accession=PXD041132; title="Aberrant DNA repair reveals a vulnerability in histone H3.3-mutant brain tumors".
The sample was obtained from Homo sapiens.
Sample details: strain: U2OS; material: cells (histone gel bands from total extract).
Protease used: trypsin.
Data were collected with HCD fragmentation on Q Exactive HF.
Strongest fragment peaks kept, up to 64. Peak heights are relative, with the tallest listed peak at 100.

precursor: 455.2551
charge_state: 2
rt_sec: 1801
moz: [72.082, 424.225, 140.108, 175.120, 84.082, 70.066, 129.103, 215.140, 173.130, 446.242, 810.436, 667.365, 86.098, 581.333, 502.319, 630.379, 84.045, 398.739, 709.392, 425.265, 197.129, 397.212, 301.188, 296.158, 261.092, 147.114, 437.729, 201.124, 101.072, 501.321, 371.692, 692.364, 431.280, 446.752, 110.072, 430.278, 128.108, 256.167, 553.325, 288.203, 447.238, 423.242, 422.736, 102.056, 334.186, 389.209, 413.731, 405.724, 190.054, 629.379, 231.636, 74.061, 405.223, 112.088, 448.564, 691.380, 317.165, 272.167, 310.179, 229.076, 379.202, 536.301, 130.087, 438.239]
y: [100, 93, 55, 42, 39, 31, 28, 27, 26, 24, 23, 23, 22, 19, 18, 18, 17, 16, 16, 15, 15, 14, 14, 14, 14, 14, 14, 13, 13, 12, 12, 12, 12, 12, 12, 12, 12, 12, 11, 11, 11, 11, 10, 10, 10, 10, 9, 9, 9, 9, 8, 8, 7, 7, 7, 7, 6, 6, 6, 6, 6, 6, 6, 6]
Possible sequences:
- VTQK[+56.0262]SYK (prob. 0.90)
Modifications: propionylation on K4
Cleavages seen: 6 of 6
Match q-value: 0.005
From protein: Keratin, type II cytoskeletal 8 (KRT8, P05787)
Species: Homo sapiens
Stretches of unproven order: none
Explained peaks: 72.08 = Imm-V, 84.08 = Imm-K-NH3, 129.10 = y1-H2O, 173.13 = a2, 810.44 = y6, 581.33 = y4, 84.05 = Imm-Q-NH3, 709.39 = y5, 397.21 = y3, 301.19 = a3, 147.11 = y1, 201.12 = b2, 101.07 = Imm-Q, 692.36 = y5-NH3, 405.72 = y6 2+, 74.06 = Imm-T, 691.38 = y5-H2O, 310.18 = y2, 379.20 = y3-H2O, 130.09 = y1-NH3